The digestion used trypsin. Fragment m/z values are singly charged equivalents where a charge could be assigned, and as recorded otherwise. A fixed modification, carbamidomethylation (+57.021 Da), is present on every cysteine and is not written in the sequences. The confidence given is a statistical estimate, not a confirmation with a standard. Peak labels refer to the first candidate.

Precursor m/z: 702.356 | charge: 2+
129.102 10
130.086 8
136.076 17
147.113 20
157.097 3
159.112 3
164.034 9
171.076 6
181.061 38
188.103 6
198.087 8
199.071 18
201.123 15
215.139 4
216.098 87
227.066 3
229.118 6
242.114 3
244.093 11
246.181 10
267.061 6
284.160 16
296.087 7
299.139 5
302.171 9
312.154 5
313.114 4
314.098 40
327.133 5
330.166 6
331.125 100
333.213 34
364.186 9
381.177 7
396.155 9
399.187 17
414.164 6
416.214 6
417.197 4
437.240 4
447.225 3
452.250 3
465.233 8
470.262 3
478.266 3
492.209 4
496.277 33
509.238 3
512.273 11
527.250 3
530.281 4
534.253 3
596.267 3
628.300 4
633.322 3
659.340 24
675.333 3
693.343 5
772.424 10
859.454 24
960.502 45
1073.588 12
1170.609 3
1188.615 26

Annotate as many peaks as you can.
147.113 y1; 246.181 y2; 333.213 y3; 496.277 y4; 659.340 y5; 772.424 y6; 859.454 y7; 960.502 y8; 1073.588 y9; 1188.615 y10; 216.098 b2; 331.125 b3; 129.102 y1-H2O; 130.086 y1-NH3; 478.266 y4-H2O; 1170.609 y10-H2O; 198.087 b2-H2O; 199.071 b2-NH3; 313.114 b3-H2O; 314.098 b3-NH3; 527.250 b5-H2O; 188.103 a2; 201.123 int SL; 215.139 int IT; 229.118 int DI; 244.093 int QD; 284.160 int ITS-H2O; 299.139 int YY-CO; 302.171 int ITS; 312.154 int DIT-H2O; 327.133 int YY; 330.166 int DIT; 364.186 int SLY; 396.155 int YYS-H2O; 414.164 int YYS; 417.197 int DITS; 465.233 int TSLY; 136.076 imm. Y

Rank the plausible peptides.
{"SQDITSLYYSVK": "99%"}

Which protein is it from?
Dolichyl-diphosphooligosaccharide--protein glycosyltransferase subunit 2 (SFRICE_017596, A0A2H1W5E4, Spodoptera frugiperda), residues 41 to 52; number of other genes with the same peptide: 1.

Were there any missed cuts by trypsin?
Zero missed sites.

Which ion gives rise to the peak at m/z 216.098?
That's b2 at m/z 216.098, in other words the first 2 residues (SQ), charge 1+.